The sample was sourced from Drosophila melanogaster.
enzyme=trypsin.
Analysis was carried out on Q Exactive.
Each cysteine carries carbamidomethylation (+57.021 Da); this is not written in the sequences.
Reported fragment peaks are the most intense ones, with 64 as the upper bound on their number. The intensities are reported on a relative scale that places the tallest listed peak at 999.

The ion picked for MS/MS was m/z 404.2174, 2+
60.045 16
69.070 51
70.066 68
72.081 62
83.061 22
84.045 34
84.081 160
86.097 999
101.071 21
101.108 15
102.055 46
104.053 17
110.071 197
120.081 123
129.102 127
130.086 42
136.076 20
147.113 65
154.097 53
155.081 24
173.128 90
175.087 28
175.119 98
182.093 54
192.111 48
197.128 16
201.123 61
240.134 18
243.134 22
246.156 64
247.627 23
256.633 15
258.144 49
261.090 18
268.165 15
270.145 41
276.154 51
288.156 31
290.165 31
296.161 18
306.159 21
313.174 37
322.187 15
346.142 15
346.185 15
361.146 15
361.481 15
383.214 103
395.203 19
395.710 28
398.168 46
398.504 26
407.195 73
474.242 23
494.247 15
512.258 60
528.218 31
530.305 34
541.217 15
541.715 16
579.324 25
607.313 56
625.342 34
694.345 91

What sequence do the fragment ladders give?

The precursor at m/z 404.2174, charge 2+, has a neutral mass of 806.420 Da.

Reading from the C-terminal end, the y series starts at water plus a proton (19.018):
y1 147.113: +128.095 = K
y2 276.154: +129.041 = E
y3 407.195: +131.041 = M
y5 607.313: +200.118 = a gap consistent with L/I + S, or T + V
y6 694.345: +87.032 = S
MH+ - last y ion: 113.08 = L/I

For the b series, read from the N-terminus and start from a proton (1.007):
b2 201.123: +200.116 = a gap consistent with L/I + S, or T + V
b3 288.156: +87.033 = S

Across the two ladders, b 288.156 to the complement of y 407.195: 113.08 = L/I

The match is the peptide ISSLMEK. Its calculated mass is 806.421 Da. The steps do not tell L from I, so the letters chosen there are not shown by the ladders.

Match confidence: 0.99
Identified fragments:
m/z 86.10: immonium L/I
m/z 84.08: immonium K-17
m/z 129.10: y1-18
m/z 694.35: y6
m/z 173.13: a2
m/z 407.20: y3
m/z 147.11: y1
m/z 201.12: b2
m/z 607.31: y5
m/z 276.15: y2
m/z 258.14: y2-18
m/z 102.06: immonium E
m/z 130.09: y1-17
m/z 270.15: b3-18
m/z 84.05: immonium E-18
m/z 288.16: b3
m/z 395.71: prec-17(2+)
m/z 261.09: ME internal
m/z 104.05: immonium M
m/z 60.05: immonium S
m/z 101.11: immonium K